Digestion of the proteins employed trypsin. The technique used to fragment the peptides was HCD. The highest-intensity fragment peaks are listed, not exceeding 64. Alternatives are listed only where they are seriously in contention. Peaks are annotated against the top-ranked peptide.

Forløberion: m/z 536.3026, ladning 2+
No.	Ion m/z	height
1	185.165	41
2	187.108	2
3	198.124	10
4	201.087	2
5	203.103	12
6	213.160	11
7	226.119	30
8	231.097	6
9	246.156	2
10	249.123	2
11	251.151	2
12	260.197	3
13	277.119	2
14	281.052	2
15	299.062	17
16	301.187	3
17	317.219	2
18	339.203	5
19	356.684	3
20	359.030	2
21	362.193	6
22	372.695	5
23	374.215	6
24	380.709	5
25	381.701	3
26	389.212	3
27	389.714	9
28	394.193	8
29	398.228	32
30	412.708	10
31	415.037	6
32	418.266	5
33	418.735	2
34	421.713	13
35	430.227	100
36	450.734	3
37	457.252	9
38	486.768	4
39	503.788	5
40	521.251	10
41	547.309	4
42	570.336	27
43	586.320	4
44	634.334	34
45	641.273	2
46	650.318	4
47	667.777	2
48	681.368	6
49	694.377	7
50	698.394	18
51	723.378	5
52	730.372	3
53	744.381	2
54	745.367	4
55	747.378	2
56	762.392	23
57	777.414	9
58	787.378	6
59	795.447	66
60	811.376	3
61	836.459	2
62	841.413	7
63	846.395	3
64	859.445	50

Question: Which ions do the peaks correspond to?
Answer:
185.165 a2
198.124 internal PQ-CO
213.160 b2
226.119 internal PQ
246.156 y2
339.203 internal LPQ
374.215 y3
381.701 y6 2+
398.228 y7-CH4SO 2+
421.713 y7-NH3 2+
430.227 y7 2+
457.252 y4-CH4SO
486.768 y8 2+
521.251 y4
570.336 y5-CH4SO
634.334 y5
681.368 b6-NH3
698.394 b6
745.367 y6-NH3
762.392 y6
795.447 y7-CH4SO
859.445 y7

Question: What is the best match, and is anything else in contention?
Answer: VLPQLM[Oxidation]QAR [near certain, 99%]

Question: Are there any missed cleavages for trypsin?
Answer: No site was missed.